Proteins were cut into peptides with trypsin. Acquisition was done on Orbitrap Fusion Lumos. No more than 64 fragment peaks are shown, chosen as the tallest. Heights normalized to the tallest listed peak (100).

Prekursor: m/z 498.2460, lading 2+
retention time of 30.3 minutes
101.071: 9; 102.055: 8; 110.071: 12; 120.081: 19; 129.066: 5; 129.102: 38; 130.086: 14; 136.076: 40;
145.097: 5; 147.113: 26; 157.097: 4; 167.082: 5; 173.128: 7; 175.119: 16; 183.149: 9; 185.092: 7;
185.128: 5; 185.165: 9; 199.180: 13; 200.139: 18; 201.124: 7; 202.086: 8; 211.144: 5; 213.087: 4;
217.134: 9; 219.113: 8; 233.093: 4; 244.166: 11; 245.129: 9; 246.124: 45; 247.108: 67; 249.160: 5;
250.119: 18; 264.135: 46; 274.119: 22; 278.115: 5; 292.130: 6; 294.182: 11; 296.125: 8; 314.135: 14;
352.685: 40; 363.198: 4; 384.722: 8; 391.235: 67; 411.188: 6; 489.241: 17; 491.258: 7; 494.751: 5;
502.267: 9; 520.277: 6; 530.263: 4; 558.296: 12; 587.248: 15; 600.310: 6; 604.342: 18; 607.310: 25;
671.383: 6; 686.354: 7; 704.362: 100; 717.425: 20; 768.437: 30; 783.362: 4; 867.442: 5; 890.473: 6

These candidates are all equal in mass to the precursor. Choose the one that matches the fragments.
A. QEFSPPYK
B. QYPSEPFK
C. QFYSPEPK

Best fit: B
Matching the b and y ions to the spectrum gives 2 for A, 8 for B and 3 for C.

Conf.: confident
What each peak is: a1 at 101.07 | imm E at 102.06 | imm F at 120.08 | y1-H2O at 129.10 | y1-NH3 at 130.09 | imm Y at 136.08 | y1 at 147.11 | int(PS-CO) at 157.10 | int(PS-H2O) at 167.08 | int(PS) at 185.09 | int(PF-CO) at 217.13 | int(PF) at 245.13 | a2 at 264.14 | b2-H2O at 274.12 | b2 at 292.13 | y2 at 294.18 | int(PSE-H2O) at 296.13 | int(PSE) at 314.14 | y6(2+) at 352.69 | y3 at 391.24 | int(PSEP) at 411.19 | parent-H2O(2+) at 489.24 | y4-H2O at 502.27 | y4 at 520.28 | b5-H2O at 587.25 | y5 at 607.31 | y6-H2O at 686.35 | y6 at 704.36